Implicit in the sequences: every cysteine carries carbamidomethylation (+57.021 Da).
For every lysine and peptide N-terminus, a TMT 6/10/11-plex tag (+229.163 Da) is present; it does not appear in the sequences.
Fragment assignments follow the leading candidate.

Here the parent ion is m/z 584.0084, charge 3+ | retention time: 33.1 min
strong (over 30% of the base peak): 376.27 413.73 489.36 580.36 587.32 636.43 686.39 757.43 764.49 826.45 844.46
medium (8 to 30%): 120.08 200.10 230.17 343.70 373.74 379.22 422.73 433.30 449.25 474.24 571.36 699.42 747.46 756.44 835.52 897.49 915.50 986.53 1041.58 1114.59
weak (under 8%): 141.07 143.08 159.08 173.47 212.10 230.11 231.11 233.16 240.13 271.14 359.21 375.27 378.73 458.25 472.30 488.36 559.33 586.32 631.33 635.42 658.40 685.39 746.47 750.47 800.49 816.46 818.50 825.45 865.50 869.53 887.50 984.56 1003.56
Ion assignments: y2 489.36; y3 636.43; y1 376.27; b4 686.39; b3 587.32; b6-H2O 826.45; b5 757.43; y4 764.49; b6 844.46; b7 915.50; b8 986.53; y4-NH3 747.46; imm. F 120.08; y5 835.52; b2 474.24; b7-H2O 897.49; AQ internal 200.10; cleaved tag 230.17; b9 1114.59; AS-H2O internal 141.07; AS internal 159.08; y4-H2O 746.47; ASA-H2O internal 212.10; a4 658.40; ASA internal 230.11; a7 887.50; AA internal 143.08; y5-NH3 818.50; AAQ internal 271.14; a6 816.46; b1 359.21; a3 559.33
Peptide candidates:
- EDLVASAAQFLK 99%
Modifications: only the fixed ones; Elemental formula: C74[13C]8H134N16[15N]2O23; Precursor error: -2.5 ppm; Bond coverage: 11 of 11; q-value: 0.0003; From protein: Peroxisomal membrane protein PEX14 (CTHT_0043690, G0S8W7); Residues: 5-16; Species: Chaetomium thermophilum; Order taken from the database: none

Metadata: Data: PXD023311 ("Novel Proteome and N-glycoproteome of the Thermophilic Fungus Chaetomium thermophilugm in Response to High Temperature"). Sampled organism(s): Thermochaetoides thermophila. The protein sample was treated with trypsin for digestion. Instrument = Q Exactive Plus; fragmentation = HCD.